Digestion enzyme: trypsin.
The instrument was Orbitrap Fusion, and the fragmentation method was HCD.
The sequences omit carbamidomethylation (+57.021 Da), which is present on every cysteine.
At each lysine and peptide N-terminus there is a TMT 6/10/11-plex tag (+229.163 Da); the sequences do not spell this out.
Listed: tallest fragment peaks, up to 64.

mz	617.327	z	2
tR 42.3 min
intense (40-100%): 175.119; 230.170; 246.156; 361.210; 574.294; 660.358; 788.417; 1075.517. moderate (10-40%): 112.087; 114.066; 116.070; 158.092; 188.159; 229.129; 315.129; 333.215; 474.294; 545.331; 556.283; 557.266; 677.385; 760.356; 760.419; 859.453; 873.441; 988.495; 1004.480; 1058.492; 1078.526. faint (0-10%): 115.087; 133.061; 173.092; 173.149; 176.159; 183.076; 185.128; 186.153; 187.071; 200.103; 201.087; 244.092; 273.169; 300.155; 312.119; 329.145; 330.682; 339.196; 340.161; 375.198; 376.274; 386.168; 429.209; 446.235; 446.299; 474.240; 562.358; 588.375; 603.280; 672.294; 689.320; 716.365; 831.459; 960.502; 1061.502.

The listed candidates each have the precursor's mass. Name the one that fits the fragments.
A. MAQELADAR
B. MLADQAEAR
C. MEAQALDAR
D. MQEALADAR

B, that is, MLADQAEAR. Matched b and y ions stand at 5 for A, 15 for B, 5 for C and 5 for D.

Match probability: 0.99
Ions assigned: imm(R-NH3) at 112.087, y1-NH3 at 158.092, int AE-CO at 173.092, y1 at 175.119, int AE-H2O at 183.076, int LA at 185.128, int AD at 187.071, int QA at 200.103, int AE at 201.087, y2-NH3 at 229.129, whole tag at 230.170, int DQ at 244.092, y2 at 246.156, int LAD at 300.155, int ADQ at 315.129, int QAE at 329.145, a1 at 333.215, b1 at 361.210, y3 at 375.198, int ADQA at 386.168, y4-NH3 at 429.209, y4 at 446.235, a2 at 446.299, b2 at 474.294, b3 at 545.331, y5-H2O at 556.283, y5-NH3 at 557.266, y5 at 574.294, b4 at 660.358, y6-NH3 at 672.294, y6 at 689.320, y7 at 760.356, a5 at 760.419, b5 at 788.417, a6 at 831.459, b6 at 859.453, y8 at 873.441, a7 at 960.502, b7 at 988.495